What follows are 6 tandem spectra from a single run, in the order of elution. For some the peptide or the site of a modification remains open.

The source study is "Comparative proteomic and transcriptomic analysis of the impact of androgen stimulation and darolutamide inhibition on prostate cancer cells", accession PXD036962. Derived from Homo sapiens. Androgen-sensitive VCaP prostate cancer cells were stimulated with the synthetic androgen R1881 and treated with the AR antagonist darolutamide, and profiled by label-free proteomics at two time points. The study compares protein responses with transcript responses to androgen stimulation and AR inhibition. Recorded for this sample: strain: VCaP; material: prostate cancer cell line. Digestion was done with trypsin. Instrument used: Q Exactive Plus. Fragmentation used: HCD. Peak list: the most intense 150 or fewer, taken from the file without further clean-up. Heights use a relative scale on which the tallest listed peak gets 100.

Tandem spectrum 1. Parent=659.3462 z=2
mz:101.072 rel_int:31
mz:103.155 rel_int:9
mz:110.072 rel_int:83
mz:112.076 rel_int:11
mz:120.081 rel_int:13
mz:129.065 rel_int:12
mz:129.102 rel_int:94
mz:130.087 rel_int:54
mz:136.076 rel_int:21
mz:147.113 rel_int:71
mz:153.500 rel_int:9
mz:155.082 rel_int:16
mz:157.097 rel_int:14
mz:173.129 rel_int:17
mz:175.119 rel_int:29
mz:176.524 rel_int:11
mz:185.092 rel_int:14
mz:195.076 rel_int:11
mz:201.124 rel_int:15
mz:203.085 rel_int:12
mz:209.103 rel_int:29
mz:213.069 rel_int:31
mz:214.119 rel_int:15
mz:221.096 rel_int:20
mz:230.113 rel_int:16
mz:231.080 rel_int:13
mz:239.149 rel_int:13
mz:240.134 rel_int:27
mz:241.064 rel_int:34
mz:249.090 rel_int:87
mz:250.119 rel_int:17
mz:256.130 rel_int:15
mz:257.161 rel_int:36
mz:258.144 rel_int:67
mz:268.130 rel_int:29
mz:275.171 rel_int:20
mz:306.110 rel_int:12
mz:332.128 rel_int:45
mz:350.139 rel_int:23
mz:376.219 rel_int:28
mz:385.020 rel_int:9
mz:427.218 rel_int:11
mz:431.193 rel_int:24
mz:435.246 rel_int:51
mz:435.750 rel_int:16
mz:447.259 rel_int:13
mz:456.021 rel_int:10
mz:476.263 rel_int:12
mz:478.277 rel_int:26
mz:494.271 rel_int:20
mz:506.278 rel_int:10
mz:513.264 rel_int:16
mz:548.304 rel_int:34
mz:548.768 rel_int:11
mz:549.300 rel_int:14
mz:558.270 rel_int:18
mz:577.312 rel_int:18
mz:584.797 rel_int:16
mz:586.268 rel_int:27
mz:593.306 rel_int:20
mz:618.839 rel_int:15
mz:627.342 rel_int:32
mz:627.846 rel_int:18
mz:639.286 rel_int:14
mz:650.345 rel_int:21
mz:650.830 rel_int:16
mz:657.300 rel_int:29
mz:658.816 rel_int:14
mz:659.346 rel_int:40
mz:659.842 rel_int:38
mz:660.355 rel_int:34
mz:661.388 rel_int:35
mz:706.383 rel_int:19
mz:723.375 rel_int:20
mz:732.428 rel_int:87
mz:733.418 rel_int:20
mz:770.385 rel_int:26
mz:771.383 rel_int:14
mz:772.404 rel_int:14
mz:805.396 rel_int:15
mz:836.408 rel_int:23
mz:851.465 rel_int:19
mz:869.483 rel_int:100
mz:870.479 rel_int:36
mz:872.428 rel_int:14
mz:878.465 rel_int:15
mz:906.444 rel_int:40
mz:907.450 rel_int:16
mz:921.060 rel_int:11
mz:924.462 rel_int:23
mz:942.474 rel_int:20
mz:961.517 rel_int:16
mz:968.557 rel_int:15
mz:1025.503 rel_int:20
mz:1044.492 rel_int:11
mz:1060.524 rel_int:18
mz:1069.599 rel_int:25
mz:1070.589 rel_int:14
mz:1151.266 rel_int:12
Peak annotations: no assignments
Sequence: unidentified

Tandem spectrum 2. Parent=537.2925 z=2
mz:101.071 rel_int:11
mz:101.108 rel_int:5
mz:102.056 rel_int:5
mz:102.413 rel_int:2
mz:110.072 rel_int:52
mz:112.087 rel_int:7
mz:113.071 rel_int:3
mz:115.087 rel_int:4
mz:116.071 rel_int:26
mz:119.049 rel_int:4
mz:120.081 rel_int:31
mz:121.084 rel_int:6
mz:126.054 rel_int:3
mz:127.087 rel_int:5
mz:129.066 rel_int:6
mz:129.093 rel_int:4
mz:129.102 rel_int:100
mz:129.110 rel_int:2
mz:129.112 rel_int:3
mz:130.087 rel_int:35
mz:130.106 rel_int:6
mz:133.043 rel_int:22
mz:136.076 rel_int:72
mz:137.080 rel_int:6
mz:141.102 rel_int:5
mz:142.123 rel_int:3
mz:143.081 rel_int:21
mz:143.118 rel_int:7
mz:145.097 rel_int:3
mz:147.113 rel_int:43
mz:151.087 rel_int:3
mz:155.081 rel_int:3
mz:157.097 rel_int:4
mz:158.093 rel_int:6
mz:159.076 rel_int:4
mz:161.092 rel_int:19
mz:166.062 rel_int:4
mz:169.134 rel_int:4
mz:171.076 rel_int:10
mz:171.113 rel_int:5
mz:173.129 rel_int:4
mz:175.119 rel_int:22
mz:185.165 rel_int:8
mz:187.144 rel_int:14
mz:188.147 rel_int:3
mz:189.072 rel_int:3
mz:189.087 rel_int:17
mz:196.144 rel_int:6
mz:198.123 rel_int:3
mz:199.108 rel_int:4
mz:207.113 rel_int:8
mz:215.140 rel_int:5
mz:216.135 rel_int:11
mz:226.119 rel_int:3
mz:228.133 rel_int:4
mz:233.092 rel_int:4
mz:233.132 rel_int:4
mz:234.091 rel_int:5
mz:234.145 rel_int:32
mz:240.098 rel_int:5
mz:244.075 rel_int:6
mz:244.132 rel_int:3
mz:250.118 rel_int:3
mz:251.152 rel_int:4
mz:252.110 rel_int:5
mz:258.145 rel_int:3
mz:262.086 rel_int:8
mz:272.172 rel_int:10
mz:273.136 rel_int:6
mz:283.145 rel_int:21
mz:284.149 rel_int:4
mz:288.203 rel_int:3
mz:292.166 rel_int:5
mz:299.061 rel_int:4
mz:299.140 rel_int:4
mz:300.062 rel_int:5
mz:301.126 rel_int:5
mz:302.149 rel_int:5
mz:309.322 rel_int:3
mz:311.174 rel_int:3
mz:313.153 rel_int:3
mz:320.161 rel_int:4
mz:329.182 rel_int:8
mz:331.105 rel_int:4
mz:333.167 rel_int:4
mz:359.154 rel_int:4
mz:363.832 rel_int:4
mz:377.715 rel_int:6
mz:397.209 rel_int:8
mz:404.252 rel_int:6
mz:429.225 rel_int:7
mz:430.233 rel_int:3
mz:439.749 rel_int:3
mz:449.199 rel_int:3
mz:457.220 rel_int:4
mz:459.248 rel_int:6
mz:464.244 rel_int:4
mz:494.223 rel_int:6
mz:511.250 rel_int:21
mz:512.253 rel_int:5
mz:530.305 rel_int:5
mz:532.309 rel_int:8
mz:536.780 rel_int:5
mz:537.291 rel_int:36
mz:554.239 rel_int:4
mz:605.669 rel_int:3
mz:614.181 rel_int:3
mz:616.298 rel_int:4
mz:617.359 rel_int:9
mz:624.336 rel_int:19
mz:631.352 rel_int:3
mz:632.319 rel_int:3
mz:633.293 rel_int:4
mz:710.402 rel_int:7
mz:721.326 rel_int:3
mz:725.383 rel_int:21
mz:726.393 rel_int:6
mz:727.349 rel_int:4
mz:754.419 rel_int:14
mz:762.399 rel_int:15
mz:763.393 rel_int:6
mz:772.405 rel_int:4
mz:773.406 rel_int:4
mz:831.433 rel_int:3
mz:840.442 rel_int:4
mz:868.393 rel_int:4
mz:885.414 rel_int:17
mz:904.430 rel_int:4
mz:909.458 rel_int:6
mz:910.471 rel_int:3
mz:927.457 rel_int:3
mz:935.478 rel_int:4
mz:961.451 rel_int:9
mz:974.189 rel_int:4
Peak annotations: no assignments
Sequence: no confident match
Seems to contain ions of: STC[Carbamidomethyl]TINYSK [z=2] - y1 = 147.11; b2 = 189.09; y2 = 234.15; y3 = 397.21; y4 = 511.25; y5 = 624.34; y6 = 725.38; y7 = 885.41

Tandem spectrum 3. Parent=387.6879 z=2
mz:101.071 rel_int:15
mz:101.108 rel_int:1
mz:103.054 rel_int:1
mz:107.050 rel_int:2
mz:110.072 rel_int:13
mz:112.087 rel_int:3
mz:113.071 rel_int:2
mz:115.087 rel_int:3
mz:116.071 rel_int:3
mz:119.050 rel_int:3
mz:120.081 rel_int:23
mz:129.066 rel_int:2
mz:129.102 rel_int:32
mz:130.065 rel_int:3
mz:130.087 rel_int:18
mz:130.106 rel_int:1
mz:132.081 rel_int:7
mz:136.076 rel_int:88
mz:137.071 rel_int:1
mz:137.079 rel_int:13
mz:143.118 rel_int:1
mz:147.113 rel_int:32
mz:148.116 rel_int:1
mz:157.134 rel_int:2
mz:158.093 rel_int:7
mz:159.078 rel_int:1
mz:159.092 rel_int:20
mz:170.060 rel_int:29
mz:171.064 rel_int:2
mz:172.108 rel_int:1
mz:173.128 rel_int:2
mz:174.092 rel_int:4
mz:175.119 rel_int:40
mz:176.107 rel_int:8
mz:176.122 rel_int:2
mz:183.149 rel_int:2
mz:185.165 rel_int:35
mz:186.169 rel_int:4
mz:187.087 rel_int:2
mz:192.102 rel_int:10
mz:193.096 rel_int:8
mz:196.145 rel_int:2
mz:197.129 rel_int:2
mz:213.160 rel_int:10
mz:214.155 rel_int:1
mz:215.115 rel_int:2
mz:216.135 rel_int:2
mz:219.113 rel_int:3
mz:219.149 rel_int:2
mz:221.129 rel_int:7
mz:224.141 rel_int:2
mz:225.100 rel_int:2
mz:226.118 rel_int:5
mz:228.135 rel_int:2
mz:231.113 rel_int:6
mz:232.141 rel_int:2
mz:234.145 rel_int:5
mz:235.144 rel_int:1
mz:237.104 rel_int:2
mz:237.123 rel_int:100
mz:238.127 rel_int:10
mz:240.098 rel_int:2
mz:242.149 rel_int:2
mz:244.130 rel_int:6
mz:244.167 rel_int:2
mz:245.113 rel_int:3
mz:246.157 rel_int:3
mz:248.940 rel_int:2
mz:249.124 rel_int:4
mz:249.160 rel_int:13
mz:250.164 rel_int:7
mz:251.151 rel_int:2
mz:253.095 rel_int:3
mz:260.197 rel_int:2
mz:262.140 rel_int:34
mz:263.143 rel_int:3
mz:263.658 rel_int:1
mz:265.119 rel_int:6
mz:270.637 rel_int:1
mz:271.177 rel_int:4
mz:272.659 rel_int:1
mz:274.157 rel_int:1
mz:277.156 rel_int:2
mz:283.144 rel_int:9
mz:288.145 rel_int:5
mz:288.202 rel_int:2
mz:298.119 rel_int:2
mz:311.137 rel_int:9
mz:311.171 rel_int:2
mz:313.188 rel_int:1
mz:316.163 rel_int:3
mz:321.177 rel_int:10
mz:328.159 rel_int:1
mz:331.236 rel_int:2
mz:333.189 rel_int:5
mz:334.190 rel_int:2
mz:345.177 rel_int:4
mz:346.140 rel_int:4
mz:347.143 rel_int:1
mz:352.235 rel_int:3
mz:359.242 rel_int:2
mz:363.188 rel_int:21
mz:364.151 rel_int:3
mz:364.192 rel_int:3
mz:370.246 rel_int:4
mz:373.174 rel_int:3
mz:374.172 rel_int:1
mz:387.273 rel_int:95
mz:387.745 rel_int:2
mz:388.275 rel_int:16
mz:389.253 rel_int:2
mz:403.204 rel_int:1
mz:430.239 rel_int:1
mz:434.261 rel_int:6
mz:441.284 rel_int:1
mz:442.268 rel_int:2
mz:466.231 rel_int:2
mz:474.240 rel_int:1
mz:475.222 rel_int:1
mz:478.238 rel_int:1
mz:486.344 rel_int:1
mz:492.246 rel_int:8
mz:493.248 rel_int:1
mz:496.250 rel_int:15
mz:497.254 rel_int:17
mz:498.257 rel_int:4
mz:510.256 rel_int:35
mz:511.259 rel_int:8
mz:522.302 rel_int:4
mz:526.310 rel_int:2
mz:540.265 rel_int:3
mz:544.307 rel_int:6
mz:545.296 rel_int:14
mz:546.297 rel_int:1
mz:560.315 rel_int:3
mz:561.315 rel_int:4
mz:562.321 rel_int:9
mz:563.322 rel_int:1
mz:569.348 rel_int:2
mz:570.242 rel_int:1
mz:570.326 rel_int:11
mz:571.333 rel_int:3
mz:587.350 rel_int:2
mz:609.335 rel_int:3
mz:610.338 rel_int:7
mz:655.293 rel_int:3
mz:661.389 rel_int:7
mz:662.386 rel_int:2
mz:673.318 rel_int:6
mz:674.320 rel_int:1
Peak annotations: no assignments
Sequence: none found

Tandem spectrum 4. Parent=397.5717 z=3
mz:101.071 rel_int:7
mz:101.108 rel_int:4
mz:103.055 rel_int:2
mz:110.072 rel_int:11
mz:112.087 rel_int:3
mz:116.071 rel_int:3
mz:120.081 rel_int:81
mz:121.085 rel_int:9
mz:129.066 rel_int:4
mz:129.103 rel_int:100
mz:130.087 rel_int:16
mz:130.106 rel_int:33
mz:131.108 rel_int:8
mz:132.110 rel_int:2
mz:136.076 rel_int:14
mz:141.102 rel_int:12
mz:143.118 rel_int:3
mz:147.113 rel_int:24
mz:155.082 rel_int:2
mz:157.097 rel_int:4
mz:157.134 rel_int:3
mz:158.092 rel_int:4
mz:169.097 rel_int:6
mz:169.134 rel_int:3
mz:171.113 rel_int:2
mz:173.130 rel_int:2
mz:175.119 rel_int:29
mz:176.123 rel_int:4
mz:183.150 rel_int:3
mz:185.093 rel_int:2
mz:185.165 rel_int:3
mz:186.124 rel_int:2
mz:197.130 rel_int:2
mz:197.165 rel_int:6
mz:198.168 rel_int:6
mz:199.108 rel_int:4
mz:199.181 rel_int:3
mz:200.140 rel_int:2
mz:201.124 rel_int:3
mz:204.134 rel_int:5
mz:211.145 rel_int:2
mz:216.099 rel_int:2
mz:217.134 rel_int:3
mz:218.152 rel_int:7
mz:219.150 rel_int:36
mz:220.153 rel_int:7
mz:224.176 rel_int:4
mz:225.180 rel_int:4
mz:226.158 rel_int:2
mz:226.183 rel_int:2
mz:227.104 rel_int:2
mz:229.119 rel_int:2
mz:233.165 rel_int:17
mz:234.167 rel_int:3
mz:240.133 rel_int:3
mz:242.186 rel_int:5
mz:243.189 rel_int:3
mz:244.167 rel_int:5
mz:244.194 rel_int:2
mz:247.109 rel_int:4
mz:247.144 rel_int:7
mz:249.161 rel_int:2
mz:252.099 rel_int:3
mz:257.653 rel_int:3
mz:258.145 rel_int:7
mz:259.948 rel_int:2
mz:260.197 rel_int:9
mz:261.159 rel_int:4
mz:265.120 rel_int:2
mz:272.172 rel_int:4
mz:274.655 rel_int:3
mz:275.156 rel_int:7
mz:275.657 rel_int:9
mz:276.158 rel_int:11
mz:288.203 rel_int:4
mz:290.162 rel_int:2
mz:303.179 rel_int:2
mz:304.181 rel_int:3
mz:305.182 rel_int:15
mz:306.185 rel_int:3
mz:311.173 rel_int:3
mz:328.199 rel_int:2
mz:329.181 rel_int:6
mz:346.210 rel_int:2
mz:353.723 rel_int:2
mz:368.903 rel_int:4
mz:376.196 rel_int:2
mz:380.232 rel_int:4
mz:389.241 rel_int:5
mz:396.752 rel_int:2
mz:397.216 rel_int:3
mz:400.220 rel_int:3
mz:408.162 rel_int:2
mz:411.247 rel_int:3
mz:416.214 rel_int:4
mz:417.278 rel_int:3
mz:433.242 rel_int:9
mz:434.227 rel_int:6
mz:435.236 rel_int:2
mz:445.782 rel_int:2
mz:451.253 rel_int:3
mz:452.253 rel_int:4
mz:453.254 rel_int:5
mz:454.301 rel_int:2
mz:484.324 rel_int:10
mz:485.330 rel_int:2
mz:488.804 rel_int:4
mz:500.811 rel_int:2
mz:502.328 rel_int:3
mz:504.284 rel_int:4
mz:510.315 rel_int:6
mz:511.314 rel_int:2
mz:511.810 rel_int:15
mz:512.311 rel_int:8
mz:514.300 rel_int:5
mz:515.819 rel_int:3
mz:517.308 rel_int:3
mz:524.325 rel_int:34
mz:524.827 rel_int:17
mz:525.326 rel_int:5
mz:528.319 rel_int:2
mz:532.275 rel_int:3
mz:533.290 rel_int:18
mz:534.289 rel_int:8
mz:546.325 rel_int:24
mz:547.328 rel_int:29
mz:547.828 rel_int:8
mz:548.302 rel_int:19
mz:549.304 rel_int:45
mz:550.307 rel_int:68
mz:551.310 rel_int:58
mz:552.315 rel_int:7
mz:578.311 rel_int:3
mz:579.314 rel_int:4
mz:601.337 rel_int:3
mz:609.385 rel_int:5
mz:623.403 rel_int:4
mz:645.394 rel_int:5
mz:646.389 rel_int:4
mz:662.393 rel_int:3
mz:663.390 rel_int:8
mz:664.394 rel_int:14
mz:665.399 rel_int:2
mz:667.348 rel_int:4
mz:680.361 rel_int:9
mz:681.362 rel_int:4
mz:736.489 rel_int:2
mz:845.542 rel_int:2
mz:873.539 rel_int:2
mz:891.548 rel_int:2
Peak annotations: no assignments
Sequence: none found

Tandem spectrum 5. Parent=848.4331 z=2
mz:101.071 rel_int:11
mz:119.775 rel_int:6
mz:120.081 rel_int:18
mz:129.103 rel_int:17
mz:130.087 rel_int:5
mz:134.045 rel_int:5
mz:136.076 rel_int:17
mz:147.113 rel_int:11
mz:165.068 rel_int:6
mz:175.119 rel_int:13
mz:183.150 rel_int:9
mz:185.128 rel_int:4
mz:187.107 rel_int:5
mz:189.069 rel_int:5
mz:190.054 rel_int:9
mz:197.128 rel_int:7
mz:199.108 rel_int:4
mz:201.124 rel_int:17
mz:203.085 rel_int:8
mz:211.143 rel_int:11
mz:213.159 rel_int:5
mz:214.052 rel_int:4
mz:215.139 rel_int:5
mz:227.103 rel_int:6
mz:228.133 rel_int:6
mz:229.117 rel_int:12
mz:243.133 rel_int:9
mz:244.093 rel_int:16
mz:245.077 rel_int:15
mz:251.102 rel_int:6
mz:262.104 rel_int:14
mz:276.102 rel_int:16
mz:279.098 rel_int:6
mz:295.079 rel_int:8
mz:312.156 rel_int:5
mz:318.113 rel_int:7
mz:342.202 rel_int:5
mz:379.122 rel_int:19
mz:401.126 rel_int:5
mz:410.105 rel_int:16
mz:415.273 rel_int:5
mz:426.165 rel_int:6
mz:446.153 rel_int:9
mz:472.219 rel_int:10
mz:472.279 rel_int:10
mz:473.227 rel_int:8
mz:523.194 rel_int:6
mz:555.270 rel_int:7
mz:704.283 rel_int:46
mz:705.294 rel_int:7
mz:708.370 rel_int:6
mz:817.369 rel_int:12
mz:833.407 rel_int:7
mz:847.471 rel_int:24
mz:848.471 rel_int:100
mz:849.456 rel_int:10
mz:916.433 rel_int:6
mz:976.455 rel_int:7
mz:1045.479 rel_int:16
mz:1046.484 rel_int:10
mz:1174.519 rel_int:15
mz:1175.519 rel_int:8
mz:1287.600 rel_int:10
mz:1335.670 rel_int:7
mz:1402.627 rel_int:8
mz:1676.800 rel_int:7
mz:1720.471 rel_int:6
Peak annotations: no assignments
Sequence: not identified

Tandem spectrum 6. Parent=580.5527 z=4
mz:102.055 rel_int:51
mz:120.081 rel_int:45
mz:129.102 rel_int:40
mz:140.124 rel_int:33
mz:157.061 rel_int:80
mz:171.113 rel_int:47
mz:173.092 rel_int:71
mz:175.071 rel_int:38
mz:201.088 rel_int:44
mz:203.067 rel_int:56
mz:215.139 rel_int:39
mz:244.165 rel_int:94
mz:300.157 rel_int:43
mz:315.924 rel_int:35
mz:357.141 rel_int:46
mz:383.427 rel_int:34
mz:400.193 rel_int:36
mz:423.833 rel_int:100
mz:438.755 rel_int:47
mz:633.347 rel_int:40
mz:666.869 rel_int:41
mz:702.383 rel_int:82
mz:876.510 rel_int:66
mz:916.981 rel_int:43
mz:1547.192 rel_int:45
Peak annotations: y2 +PK = 244.17; y7 = 876.51; y7++ = 438.76; y11++ = 666.87; y12++ +A = 702.38; b2 +SD = 203.07; y1-H2O = 129.10; b4-H2O = 357.14; a2 = 175.07; internal EAV = 300.16; E immonium = 102.06
Sequence: SDTALEEAVAEVLDHRPIEPK, fairly high
Matched intensity: 47%
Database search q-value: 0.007
Protein match: Exopolyphosphatase PRUNE1 (PRUNE1, Q86TP1)
Residues the ladder does not order: S1-D2, T3-V9, E11-D14, H15-E19, P20-K21